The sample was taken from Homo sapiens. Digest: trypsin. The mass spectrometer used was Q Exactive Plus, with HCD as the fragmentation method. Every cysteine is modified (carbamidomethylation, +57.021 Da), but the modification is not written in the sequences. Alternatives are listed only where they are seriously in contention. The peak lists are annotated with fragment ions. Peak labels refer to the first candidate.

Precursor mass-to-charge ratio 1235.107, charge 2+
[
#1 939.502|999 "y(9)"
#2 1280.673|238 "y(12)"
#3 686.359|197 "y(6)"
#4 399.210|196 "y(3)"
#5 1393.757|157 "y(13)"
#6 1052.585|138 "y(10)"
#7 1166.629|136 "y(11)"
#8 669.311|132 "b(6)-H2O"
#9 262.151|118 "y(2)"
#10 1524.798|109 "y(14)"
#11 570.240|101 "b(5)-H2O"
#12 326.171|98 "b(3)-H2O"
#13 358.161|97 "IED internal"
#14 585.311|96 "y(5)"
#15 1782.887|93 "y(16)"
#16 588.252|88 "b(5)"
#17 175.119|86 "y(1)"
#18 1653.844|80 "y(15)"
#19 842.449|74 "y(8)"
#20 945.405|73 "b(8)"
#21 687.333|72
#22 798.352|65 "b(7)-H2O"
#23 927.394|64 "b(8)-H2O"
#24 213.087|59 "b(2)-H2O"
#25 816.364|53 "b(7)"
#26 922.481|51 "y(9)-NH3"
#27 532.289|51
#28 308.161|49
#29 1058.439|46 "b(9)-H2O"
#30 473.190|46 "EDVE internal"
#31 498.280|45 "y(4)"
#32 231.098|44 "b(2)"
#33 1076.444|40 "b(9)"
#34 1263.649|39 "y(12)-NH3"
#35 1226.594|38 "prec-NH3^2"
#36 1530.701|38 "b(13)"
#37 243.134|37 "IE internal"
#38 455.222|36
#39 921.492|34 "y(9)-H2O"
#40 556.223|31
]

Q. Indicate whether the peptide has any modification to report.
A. Nope.

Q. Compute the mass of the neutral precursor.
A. 2468.199 Da, which is the difference m/z − 1.00728 multiplied by 2.

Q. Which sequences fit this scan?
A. ETIEDVEEMLNNLPGVTSVHSR 99%

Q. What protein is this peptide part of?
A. 26S proteasome non-ATPase regulatory subunit 13 (PSMD13, Q9UNM6), residues 133 to 154.

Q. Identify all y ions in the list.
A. y1, y2, y3, y4, y5, y6, y8, y9, y10, y11, y12, y13, y14, y15 and y16.

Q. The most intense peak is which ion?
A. The ion y(9) gives the peak at m/z 939.502; it corresponds to the last 9 residues (PGVTSVHSR), charge 1+.